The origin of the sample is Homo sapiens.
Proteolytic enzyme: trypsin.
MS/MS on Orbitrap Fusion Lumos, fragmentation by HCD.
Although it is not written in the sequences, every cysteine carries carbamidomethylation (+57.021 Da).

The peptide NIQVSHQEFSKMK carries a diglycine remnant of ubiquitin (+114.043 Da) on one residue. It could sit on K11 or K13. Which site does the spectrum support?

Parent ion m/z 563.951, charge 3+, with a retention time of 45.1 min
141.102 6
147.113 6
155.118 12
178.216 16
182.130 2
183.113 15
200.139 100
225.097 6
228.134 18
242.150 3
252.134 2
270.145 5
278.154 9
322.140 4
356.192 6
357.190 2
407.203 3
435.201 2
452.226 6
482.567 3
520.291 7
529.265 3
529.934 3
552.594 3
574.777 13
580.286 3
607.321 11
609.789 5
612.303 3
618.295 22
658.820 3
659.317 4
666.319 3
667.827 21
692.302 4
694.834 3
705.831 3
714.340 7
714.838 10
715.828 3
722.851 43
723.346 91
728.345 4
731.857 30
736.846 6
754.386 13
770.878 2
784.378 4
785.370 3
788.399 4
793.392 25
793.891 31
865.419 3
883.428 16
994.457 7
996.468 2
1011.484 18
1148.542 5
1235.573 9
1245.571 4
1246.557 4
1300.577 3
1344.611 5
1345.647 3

The modification sits at K11, so the peptide is NIQVSHQEFSK[+114.0429]MK. Agreement with y(1) at 147.113 and y(2) at 278.154 is found for K11 but not for K13.

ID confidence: 99%
Ions assigned:
y(1): 147.113
y(2): 278.154
y(3): 520.291
y(4): 607.321
y(5): 754.386
y(6): 883.428
y(7): 1011.484
y(8): 1148.542
y(8)^2+: 574.777
y(9): 1235.573
y(9)^2+: 618.295
y(10)^2+: 667.827
y(11)^2+: 731.857
y(12)^2+: 788.399
b(2): 228.134
b(3): 356.192
y(3)-17^2+: 252.134
y(6)-18: 865.419
y(7)-17: 994.457
y(9)-17^2+: 609.789
y(10)-18^2+: 658.820
y(10)-17^2+: 659.317
y(11)-18^2+: 722.851
y(11)-17^2+: 723.346
a(2): 200.139
internal SH: 225.097
internal IQ: 242.150
internal QVSH: 452.226